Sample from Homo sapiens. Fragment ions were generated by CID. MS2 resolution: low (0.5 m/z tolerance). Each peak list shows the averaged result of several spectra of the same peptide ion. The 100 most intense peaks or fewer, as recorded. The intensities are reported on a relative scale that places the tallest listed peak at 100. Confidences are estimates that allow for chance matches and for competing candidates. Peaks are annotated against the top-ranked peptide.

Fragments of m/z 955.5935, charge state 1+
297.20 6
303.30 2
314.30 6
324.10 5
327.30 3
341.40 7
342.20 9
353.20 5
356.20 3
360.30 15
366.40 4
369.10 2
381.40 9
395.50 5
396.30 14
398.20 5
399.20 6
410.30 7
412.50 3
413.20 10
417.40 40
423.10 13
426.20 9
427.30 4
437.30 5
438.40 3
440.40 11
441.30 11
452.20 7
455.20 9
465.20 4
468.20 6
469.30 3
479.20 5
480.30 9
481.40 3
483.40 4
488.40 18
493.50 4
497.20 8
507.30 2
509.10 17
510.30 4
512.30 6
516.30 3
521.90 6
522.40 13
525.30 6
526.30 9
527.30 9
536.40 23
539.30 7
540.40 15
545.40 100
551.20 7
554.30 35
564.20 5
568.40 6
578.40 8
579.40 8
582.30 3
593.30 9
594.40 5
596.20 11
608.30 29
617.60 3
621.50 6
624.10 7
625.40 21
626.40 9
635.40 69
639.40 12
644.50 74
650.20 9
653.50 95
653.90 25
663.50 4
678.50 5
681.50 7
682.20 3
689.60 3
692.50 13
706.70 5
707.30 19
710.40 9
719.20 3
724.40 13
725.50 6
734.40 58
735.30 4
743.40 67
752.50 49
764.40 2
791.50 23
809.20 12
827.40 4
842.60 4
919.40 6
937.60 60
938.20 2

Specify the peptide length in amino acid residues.
It contains 11 residues.

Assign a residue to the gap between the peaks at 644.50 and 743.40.
The peaks are 98.90 apart, matching valine (V) with residue mass 99.07.

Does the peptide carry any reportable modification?
None to report.

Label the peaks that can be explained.
360.30: y(4)
417.40: y(5)
488.40: y(6)
545.40: y(7)
644.50: y(8)
743.40: y(9)
653.50: b(8)
752.50: b(9)
635.40: b(8)-H2O
734.40: b(9)-H2O
791.50: b(10)-H2O
440.40: a(5)
625.40: a(8)
937.60: precursor-H2O
735.30: b(9)-H2O isotope

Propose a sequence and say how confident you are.
LVVVGAGGVGK
How sure: firm, 99%

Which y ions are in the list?
y4, y5, y6, y7, y8 and y9.

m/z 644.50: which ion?
The annotation at m/z 644.50 is y(8), which stands for the last 8 residues (VGAGGVGK), charge 1+.

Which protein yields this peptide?
GTPase HRas (HRAS, P01112), residues 6 to 16; it is shared, with other genes numbering 2.

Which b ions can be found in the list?
b8 and b9.